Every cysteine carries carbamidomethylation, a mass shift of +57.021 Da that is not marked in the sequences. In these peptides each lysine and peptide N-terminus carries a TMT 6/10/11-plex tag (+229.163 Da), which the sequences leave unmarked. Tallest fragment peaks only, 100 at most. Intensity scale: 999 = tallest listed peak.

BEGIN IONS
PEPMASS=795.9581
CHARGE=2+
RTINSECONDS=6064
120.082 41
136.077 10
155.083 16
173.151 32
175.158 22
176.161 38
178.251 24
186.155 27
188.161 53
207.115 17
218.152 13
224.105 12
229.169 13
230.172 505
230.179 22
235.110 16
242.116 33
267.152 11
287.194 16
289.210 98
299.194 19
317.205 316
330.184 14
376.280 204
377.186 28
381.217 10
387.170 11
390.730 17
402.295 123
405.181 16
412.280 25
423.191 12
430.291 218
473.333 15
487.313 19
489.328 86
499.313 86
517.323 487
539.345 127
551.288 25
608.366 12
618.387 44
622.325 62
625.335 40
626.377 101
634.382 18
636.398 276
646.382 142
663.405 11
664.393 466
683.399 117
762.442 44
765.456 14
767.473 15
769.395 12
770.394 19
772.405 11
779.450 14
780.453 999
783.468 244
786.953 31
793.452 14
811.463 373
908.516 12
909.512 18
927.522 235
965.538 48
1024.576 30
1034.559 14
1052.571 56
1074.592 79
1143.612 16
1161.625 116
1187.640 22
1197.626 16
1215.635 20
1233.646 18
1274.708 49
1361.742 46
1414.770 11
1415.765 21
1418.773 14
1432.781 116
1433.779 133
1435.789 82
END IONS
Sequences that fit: {"SLSFFPGSYK": "very high"}
Formula: C71[13C]8H117N13[15N]2O19; Calculated monoisotopic mass: 1589.8859 Da; Mass error: +9.9 ppm; Explained intensity: 84%; Protein match: Flavin reductase like domain-containing protein (Dhaf_2545, B8FV63); Protein positions: 75-84; Precursor neutral mass: 1589.902 Da
Ion assignments:
mz,ion
120.082,Imm-F
136.077,Imm-Y
155.083,internal PG
207.115,internal SF-CO
224.105,internal PGS-H2O
230.172,cleaved tag
235.110,internal SF
242.116,internal PGS
289.210,a1
317.205,b1
376.280,y1
390.730,y5^2
402.295,a2
405.181,internal PGSY
412.280,b2-H2O
430.291,b2
489.328,a3
499.313,b3-H2O
517.323,b3
539.345,y2
608.366,y3-H2O
626.377,y3
636.398,a4
646.382,b4-H2O
664.393,b4
683.399,y4
762.442,y5-H2O
780.453,y5
783.468,a5
786.953,parent-H2O^2
793.452,b5-H2O
811.463,b5
908.516,b6
909.512,y6-H2O
927.522,y6
965.538,b7
1024.576,a8
1034.559,b8-H2O
1052.571,b8
1074.592,y7
1143.612,y8-H2O
1161.625,y8
1187.640,a9
1197.626,b9-H2O
1215.635,b9
1274.708,y9

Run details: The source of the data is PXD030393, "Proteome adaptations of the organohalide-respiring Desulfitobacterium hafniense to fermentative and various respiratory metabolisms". The biological material was derived from Desulfitobacterium hafniense DCB-2. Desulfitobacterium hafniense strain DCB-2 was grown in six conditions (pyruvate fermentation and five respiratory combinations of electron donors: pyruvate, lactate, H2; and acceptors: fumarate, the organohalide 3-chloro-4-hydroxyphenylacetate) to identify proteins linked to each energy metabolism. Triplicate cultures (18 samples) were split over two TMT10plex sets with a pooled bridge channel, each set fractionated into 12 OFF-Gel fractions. Recorded for this sample: strain: DCB-2; material: cells; extract: OFF-Gel peptide fraction; fraction: 12. Digestion: trypsin. Instrument = Orbitrap Fusion Lumos; fragmentation = HCD.